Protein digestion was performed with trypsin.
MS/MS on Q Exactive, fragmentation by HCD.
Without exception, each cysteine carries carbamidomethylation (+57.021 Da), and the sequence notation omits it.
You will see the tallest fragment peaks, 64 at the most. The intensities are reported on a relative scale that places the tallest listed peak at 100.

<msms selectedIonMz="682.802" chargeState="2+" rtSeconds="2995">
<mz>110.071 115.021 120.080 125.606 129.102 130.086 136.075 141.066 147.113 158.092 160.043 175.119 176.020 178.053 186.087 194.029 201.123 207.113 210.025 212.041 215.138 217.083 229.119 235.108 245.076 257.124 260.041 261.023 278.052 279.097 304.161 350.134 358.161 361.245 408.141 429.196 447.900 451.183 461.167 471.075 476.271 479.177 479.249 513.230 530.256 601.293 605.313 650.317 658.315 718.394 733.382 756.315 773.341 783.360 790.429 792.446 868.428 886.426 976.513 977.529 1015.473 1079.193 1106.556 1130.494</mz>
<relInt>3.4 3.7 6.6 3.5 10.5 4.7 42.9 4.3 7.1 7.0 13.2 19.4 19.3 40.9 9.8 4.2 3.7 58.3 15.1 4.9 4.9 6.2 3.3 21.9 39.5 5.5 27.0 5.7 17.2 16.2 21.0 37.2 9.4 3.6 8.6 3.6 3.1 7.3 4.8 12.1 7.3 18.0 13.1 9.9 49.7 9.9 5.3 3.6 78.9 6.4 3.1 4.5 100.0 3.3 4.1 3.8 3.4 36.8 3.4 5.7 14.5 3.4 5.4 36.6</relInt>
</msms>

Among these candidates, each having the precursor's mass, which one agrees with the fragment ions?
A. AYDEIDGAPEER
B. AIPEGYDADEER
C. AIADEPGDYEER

A; AYDEIDGAPEER. Matched b and y ions by option: 12 for A, 2 for B and 2 for C.

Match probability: 0.99
Peaks accounted for: 773.34 (y7) | 658.32 (y6) | 207.11 (a2) | 530.26 (y4) | 136.08 (Y immonium) | 245.08 (internal DE) | 350.13 (b3) | 886.43 (y8) | 1130.49 (y10) | 235.11 (b2) | 304.16 (y2) | 175.12 (y1) | 479.18 (b4) | 279.10 (internal YD) | 1015.47 (y9) | 601.29 (y5) | 513.23 (y4-NH3) | 358.16 (internal DEI) | 408.14 (internal YDE) | 451.18 (a4) | 158.09 (y1-NH3) | 217.08 (internal DE-CO) | 461.17 (b4-H2O) | 756.32 (y7-NH3) | 201.12 (internal ID-CO) | 229.12 (internal ID)